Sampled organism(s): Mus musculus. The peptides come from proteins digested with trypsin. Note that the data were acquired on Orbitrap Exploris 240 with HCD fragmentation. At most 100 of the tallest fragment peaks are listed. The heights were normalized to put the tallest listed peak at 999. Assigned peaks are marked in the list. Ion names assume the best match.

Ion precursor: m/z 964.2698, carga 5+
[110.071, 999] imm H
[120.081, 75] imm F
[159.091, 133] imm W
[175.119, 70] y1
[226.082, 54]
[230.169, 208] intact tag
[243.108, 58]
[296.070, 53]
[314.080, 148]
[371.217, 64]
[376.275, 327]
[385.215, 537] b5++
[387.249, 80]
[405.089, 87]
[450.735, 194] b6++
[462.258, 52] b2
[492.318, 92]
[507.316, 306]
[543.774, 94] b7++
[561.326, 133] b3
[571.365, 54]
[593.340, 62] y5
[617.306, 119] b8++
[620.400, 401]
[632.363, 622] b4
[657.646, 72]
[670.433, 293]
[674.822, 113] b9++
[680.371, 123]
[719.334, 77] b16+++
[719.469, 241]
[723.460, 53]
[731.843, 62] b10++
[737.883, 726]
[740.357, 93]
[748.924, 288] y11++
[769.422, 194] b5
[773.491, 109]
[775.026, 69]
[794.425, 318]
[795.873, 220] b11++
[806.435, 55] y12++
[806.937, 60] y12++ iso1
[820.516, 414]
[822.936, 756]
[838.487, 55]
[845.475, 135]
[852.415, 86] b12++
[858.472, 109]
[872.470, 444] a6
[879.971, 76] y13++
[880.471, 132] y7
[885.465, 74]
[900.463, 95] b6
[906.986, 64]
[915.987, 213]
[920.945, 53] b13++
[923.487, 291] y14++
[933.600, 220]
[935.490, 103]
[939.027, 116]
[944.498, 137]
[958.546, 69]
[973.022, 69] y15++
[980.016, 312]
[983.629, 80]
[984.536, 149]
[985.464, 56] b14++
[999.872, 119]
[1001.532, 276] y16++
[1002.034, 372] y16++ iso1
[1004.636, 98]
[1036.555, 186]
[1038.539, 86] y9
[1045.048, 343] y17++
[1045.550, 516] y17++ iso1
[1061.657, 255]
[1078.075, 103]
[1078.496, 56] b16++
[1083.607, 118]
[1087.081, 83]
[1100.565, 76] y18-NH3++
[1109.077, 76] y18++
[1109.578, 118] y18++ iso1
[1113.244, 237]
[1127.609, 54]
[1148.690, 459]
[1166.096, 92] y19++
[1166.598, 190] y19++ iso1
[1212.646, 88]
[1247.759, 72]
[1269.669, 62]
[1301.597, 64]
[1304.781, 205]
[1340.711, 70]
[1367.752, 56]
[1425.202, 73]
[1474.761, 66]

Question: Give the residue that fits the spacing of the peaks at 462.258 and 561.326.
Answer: With a residue mass of 99.068, valine (V) matches the gap of 99.068.

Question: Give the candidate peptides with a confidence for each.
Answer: [TMT6plex]-MTVAHMWFDNQIHEADTTENQSGVSFDK[TMT6plex]TSATWFALSR, 0.99